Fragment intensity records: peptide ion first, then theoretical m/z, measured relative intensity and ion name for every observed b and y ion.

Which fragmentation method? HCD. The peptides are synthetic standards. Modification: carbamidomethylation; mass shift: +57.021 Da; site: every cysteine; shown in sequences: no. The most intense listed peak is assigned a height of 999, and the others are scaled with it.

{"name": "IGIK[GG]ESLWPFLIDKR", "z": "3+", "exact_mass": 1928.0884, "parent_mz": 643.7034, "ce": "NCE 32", "data": [[171.113,20,"b2"],[175.119,70,"y1"],[303.214,380,"y2"],[322.708,10,"y5^2"],[396.242,20,"y6^2"],[418.241,70,"y3"],[428.250,20,"b7^2"],[444.769,430,"y7^2"],[521.290,40,"b8^2"],[526.335,30,"b4"],[531.325,140,"y4"],[537.808,60,"y8^2"],[569.816,30,"b9^2"],[644.409,380,"y5"],[655.377,40,"b5"],[742.409,90,"b6"],[791.477,240,"y6"],[823.457,50,"y12^2"],[855.493,340,"b7"],[879.999,20,"y13^2"],[888.530,999,"y7"],[908.509,60,"y14^2"],[1041.573,170,"b8"],[1074.609,60,"y8"],[1285.694,20,"b10"],[1403.768,20,"y11"]]}

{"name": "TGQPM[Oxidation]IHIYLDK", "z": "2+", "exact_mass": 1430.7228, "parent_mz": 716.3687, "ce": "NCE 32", "data": [[147.113,230,"y1"],[159.076,250,"b2"],[262.140,310,"y2"],[287.135,280,"b3"],[375.224,160,"y3"],[384.188,20,"b4"],[524.778,50,"y8^2"],[531.223,30,"b5"],[538.287,270,"y4"],[573.305,999,"y9^2"],[643.316,10,"b11^2"],[644.307,20,"b6"],[651.371,150,"y5"],[665.845,30,"y11^2"],[781.366,70,"b7"],[788.430,250,"y6"],[894.450,60,"b8"],[901.514,160,"y7"],[1048.550,50,"y8"],[1057.514,50,"b9"],[1145.602,639,"y9"],[1170.598,30,"b10"],[1285.625,30,"b11"]]}

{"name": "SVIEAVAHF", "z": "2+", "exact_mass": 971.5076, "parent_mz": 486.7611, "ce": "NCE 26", "data": [[166.086,80,"y1"],[187.108,579,"b2"],[300.192,150,"b3"],[303.145,180,"y2"],[374.182,140,"y3"],[393.711,500,"y7^2"],[429.234,50,"b4"],[473.251,120,"y4"],[500.271,20,"b5"],[544.288,529,"y5"],[673.330,689,"y6"],[786.414,999,"y7"]]}

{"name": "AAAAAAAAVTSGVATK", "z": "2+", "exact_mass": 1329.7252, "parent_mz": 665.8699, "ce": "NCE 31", "data": [[143.081,360,"b2"],[147.113,180,"y1"],[214.119,999,"b3"],[248.160,100,"y2"],[285.156,959,"b4"],[319.198,250,"y3"],[356.193,919,"b5"],[418.266,60,"y4"],[427.230,689,"b6"],[475.287,160,"y5"],[498.267,350,"b7"],[562.320,270,"y6"],[569.304,190,"b8"],[663.367,539,"y7"],[668.373,50,"b9"],[762.436,509,"y8"],[833.473,679,"y9"],[904.510,769,"y10"],[975.547,699,"y11"],[1046.584,430,"y12"],[1117.621,140,"y13"],[1188.658,40,"y14"]]}

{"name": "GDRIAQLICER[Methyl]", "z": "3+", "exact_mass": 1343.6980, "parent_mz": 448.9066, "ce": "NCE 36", "data": [[173.056,10,"b2"],[189.135,320,"y1"],[239.608,10,"y3^2"],[257.143,30,"b5^2"],[296.150,10,"y4^2"],[318.177,110,"y2"],[321.172,30,"b6^2"],[329.157,150,"b3"],[442.241,80,"b4"],[478.208,999,"y3"],[513.278,210,"b5"],[514.271,30,"b9^2"],[591.292,519,"y4"],[641.337,619,"b6"],[704.376,200,"y5"],[754.421,240,"b7"]]}

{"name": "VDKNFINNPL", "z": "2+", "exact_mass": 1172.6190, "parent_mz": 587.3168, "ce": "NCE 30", "data": [[215.103,30,"b2"],[229.155,999,"y2"],[343.198,90,"y3"],[416.222,10,"b7^2"],[457.241,70,"y4"],[473.243,40,"b8^2"],[521.769,10,"b9^2"],[570.325,10,"y5"],[604.309,70,"b5"],[717.393,80,"y6"],[831.436,60,"y7"],[945.479,130,"b8"],[959.531,20,"y8"],[1074.558,20,"y9"]]}

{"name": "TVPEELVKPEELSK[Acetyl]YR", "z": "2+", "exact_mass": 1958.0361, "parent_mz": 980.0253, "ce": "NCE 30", "data": [[175.119,60,"y1"],[201.123,60,"b2"],[556.261,40,"b5"],[595.320,20,"y4"],[596.322,20,"y9^2"],[669.345,70,"b6"],[708.404,20,"y5"],[766.920,90,"y12^2"],[768.414,20,"b7"],[837.446,40,"y6"],[879.967,769,"y14^2"],[966.489,20,"y7"],[1063.542,999,"y8"],[1191.637,390,"y9"],[1290.705,180,"y10"],[1403.789,60,"y11"],[1758.927,20,"y14"]]}